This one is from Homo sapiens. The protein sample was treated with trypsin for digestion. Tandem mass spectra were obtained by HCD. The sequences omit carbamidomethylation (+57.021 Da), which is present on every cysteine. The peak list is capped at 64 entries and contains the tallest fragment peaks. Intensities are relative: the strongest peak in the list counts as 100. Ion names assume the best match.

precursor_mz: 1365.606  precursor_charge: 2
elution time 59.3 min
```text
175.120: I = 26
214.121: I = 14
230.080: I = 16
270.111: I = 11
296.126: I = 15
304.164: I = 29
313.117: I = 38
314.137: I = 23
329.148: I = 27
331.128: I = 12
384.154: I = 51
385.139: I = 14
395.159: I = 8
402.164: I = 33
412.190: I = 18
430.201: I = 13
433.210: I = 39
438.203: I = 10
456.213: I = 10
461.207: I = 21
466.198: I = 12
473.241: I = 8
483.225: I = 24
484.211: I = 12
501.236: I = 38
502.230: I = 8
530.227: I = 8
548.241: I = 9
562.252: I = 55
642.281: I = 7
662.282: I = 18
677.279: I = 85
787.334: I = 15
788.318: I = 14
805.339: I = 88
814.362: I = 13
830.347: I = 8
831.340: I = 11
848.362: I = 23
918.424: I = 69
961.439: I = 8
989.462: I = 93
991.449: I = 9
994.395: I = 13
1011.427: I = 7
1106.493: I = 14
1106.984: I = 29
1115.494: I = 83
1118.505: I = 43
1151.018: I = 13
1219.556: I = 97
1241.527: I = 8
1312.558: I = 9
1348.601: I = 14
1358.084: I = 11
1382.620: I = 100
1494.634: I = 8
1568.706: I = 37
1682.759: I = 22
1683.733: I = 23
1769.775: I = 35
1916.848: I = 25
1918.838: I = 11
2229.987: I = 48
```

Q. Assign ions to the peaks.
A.
175.120	y1
304.164	y2
433.210	y3
562.252	y4
677.279	y5
805.339	y6
918.424	y7
989.462	y8
1118.505	y9
1219.556	y10
1382.620	y11
1568.706	y12
1682.759	y13
1769.775	y14
1916.848	y15
2229.987	y18
1115.494	y18^2
1151.018	y19^2
214.121	b2
329.148	b3
430.201	b4
501.236	b5
814.362	b8
961.439	b9
1348.601	b12
787.334	y6-H2O
788.318	y6-NH3
1106.493	y18-H2O^2
1106.984	y18-NH3^2
412.190	b4-H2O
483.225	b5-H2O
484.211	b5-NH3
1494.634	b13-NH3
473.241	a5
230.080	internal ND
296.126	internal PSE-H2O
313.117	internal NDT-H2O
314.137	internal PSE
331.128	internal NDT
402.164	internal NDTA
461.207	internal PSEF
548.241	internal PSEFS
662.282	internal PSEFSN

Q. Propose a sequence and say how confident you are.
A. VNDTAPSEFSNWYTEALQDEEER (99%)

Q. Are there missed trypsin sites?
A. Zero.

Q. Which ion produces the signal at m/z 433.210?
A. Peak at m/z 433.210, assigned y3: the last 3 residues (EER), charge 1+.

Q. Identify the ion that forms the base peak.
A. Peak at m/z 1382.620, assigned y11: the last 11 residues (YTEALQDEEER), charge 1+.

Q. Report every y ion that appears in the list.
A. y1, y2, y3, y4, y5, y6, y7, y8, y9, y10, y11, y12, y13, y14, y15, y18 and y19.